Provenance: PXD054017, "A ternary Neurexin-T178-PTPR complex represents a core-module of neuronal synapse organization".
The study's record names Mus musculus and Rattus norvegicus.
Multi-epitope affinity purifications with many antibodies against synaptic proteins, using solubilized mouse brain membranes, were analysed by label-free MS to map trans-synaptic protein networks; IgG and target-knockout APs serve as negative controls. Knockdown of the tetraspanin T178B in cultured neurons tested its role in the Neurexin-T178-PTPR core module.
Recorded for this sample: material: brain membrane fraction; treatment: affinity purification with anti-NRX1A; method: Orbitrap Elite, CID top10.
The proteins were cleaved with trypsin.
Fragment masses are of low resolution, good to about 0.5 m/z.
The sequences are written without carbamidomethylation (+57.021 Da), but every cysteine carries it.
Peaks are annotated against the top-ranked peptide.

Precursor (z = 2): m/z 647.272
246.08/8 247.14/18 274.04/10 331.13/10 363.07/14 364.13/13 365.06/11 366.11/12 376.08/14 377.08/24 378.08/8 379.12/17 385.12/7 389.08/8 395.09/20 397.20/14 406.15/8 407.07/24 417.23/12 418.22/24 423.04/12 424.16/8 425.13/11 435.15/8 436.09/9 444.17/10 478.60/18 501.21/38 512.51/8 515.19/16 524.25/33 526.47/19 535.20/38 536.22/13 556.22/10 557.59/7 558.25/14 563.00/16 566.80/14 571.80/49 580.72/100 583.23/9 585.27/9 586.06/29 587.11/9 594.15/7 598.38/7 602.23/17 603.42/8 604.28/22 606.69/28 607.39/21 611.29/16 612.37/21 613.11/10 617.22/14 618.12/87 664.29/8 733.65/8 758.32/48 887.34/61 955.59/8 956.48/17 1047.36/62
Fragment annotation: y2+ +LD (247.14); y3+ +C (407.07); y5+ +QE (664.29); b5+ (501.21); b7+ +EQ (758.32); b8+ +E (887.34); b9+ +C (1047.36); b9++ (524.25); b10++ +L (580.72); y3-H2O+ (389.08); b8-H2O++ (435.15); a6+ (602.23)
Top hit: RASGEEQECLD
P(correct): 99%
Chemical formula: C49H80N16O23S | Protein match: Purine-rich element-binding protein gamma (Purg, Q8R4E6) | Taxon: Mus musculus | Precursor neutral mass: 1292.529 Da | Order taken from the database: R1-E5